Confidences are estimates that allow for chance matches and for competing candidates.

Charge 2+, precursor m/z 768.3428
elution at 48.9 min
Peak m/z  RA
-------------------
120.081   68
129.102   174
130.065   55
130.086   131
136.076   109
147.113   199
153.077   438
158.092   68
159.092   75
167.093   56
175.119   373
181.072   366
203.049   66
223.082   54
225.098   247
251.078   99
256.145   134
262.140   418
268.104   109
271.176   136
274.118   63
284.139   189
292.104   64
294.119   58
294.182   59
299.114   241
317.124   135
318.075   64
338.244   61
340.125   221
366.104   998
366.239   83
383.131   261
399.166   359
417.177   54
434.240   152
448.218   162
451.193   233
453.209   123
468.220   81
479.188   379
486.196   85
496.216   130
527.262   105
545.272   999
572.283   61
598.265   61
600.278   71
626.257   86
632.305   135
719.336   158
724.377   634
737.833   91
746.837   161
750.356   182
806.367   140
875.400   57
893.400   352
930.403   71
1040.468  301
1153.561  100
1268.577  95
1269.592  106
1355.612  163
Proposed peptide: (+43.01)-HSDLFSSSSPWDK (firm)
Formula: C67H94N18O24; Precursor mass error: +1.4 ppm; Matched intensity: 50%; Backbone bonds with an ion: 12 of 12
Ions assigned:
y1	147.113
y2	262.140
y3	448.218
y4	545.272
y5	632.305
y6	719.336
y7	806.367
y8	893.400
y9	1040.468
y10	1153.561
y11	1268.577
y12	1355.612
b1	181.072
b2	268.104
b3	383.131
b4	496.216
y1-18	129.102
y1-17	130.086
y4-18	527.262
a1	153.077
a4	468.220
int PW-28	256.145
int PW	284.139
int PWD	399.166
int SPWD	486.196
imm. F	120.081
imm. W	159.092

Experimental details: The sample originates from Homo sapiens. Recorded for this sample: clinical group: histologically normal; time: adult; material: monocytes; extract: basic reversed-phase peptide fractionation; method: basic reversed-phase fractionation, LTQ Orbitrap Elite; fraction: 11. Enzyme used for proteolysis: trypsin. Peptides were fragmented with HCD.